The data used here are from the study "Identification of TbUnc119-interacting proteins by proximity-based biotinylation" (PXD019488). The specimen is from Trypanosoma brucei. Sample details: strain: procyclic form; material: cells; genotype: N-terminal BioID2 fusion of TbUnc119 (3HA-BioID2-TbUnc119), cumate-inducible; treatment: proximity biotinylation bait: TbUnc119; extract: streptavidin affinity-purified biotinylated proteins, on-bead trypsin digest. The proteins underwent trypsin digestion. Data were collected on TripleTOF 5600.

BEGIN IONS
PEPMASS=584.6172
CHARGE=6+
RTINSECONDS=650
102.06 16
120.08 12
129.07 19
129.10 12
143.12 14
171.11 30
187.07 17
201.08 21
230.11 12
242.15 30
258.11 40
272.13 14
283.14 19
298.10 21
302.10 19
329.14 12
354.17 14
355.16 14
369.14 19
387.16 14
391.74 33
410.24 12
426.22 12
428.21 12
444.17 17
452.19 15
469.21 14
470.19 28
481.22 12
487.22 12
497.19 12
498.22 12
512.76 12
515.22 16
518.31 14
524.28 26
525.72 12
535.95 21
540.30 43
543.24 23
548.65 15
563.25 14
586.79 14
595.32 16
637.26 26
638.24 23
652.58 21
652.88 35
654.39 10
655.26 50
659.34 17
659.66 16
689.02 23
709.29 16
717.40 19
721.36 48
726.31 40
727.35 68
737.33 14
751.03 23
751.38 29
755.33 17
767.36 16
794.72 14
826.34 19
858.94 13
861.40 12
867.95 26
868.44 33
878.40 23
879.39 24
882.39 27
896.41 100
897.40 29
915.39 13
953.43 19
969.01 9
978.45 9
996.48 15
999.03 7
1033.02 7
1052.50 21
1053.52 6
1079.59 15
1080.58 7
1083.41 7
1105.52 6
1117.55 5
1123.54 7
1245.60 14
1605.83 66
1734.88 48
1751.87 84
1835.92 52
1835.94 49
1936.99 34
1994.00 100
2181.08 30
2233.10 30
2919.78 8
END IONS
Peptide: AVAPANADGEVGAEADAGTTEGDEPKPAEKPERPR (prob. 99%)
Modified residues: none
Chemical formula: C145H232N44O57
Calculated mass: 3501.6608 Da
Intensity explained: 51%
Bonds covered: 21 of 34
Organism: Trypanosoma brucei
Neutral mass: 3501.660 Da
Fragment assignments: y18 1994.00; b10 896.41; y20³⁺ 727.35; y14 1605.83; y16 1835.92; y15 1734.88; y9²⁺ 540.30; int(GAE) 258.11; y11²⁺ 652.88; y17 1936.99; y6²⁺ 391.74; b2 171.11; y21-H2O 2233.10; b3 242.15; b6 524.28; y15²⁺ 867.95; b10-NH3 879.39; y19³⁺ 689.02; y21³⁺ 751.03; b10-H2O 878.40; y14³⁺ 535.95; b12 1052.50; y12²⁺ 717.40; int(GA) 129.07; int(PAN) 283.14; int(AD) 187.07; E immonium 102.06; b7 595.32; b9 767.36; y9 1079.59; a2 143.12; int(PANAD) 469.21; y24-H2O²⁺ 1245.60; y15-H2O²⁺ 858.94; int(AGT) 230.11; int(GAEA) 329.14; b5 410.24; b11-NH3 978.45; y19²⁺ 1033.02; b13 1123.54; b13-H2O 1105.52; y21-NH3²⁺ 1117.55